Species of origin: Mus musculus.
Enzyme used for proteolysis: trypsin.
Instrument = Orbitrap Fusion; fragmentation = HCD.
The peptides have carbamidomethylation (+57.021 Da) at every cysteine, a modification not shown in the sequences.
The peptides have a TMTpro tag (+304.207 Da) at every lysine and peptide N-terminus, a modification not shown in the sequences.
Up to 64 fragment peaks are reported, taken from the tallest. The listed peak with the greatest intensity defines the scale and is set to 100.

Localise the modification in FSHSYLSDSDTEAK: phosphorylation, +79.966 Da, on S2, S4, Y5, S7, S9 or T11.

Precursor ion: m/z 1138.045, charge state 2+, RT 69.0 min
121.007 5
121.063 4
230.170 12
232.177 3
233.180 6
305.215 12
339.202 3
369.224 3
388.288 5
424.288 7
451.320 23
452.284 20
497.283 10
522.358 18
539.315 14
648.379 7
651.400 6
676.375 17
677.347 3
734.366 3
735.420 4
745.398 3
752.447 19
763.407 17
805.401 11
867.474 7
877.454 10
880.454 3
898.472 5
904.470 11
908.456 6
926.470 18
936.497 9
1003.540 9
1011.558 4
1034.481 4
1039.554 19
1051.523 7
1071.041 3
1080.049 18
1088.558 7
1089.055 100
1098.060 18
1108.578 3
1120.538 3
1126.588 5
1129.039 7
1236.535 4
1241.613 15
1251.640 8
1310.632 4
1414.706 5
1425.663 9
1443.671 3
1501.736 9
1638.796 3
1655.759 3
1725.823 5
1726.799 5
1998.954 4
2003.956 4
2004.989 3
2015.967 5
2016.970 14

S9, not S7, is consistent with y6 at 1034.481, b7 at 1126.588 and b8 at 1241.613. On the basis of y4 at 752.447 and y5 at 867.474, the site that fits is S9, not T11. b5 at 926.470, b6 at 1039.554 and b8 at 1241.613 can be matched with the modification on S9, but not with it on Y5. The modification is placed on S9, which gives FSHSYLSDS(ph)DTEAK.

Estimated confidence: very high
What each peak is:
  451.320 y1 +K
  522.358 y2 +A
  651.400 y3 +E
  752.447 y4 +T
  867.474 y5 +D
  1034.481 y6 +S(ph)
  1236.535 y8 +SD
  452.284 b1 +F
  539.315 b2 +S
  676.375 b3 +H
  763.407 b4 +S
  926.470 b5 +Y
  1039.554 b6 +L
  1126.588 b7 +S
  1241.613 b8 +D
  735.420 y4-NH3
  936.497 y6-H3PO4
  1051.523 y7-H3PO4
  1251.640 y9-H3PO4
  1414.706 y10-H3PO4
  1501.736 y11-H3PO4
  1638.796 y12-H3PO4
  1725.823 y13-H3PO4
  745.398 b4-H2O
  908.456 b5-H2O
  1108.578 b7-H2O
  1310.632 b9-H3PO4
  1425.663 b10-H3PO4
  1655.759 b12-H3PO4
  1726.799 b13-H3PO4
  424.288 a1
  648.379 a3
  898.472 a5
  1011.558 a6
  1089.055 precursor-H3PO4²⁺
  1129.039 precursor-H2O²⁺
  305.215 whole tag